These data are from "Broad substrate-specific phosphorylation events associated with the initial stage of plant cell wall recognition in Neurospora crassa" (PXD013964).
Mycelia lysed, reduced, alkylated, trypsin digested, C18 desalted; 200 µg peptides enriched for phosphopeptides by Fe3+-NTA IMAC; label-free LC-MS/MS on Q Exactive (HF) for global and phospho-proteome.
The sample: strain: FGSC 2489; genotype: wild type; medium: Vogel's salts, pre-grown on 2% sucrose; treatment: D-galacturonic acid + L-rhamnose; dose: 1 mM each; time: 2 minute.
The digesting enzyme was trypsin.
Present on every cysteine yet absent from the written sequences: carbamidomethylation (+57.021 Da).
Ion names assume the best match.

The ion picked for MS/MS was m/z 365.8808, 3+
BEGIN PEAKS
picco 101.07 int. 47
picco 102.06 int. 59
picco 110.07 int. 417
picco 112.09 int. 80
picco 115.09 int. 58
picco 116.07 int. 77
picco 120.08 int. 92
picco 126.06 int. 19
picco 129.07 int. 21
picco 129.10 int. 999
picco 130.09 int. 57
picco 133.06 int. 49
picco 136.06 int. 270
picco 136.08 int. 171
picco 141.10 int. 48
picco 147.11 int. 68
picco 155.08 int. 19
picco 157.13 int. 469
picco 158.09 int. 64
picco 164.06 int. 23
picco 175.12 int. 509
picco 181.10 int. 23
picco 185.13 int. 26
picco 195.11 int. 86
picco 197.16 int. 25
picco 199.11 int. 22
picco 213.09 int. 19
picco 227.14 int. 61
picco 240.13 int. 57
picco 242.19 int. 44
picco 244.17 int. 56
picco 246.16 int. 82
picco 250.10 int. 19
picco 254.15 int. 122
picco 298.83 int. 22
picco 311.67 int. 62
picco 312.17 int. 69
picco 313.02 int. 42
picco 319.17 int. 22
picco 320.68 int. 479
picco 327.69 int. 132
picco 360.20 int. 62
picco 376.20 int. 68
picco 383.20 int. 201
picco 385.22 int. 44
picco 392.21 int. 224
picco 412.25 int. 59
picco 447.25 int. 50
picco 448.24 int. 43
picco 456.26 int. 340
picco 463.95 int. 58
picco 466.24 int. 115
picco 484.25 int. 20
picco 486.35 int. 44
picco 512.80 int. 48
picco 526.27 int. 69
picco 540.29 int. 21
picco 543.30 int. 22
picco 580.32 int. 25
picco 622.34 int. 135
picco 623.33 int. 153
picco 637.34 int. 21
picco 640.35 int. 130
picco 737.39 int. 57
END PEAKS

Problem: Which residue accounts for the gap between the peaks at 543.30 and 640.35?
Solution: Here the gap is 97.05, a match for proline (P) with its residue mass of 97.05.

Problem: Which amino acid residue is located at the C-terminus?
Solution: R, that is, arginine.

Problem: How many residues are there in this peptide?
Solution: It contains 9 residues.

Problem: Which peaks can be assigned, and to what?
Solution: 175.12 y1 +R, 543.30 y4 +PRD, 640.35 y5 +P, 320.68 y5++, 392.21 y6++ +E(me), 456.26 y7++ +K, 512.80 y8++ +L, 185.13 b2 +AL, 158.09 y1-NH3, 526.27 y4-NH3, 622.34 y5-H2O, 623.33 y5-NH3, 311.67 y5-H2O++, 312.17 y5-NH3++, 383.20 y6-H2O++, 447.25 y7-H2O++, 157.13 a2, 195.11 internal PP, 242.19 internal LK, 466.24 internal PPRD, 112.09 imm R-NH3

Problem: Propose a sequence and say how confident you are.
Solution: {"ALKE(me)PPRDR": "90%"}

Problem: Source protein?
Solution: Large ribosomal subunit protein uL11 (rpl-12, Q9C285), residues 84 to 92.

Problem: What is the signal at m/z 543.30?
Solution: m/z 543.30 is assigned as y4, that is, the last 4 residues (PRDR), charge 1+.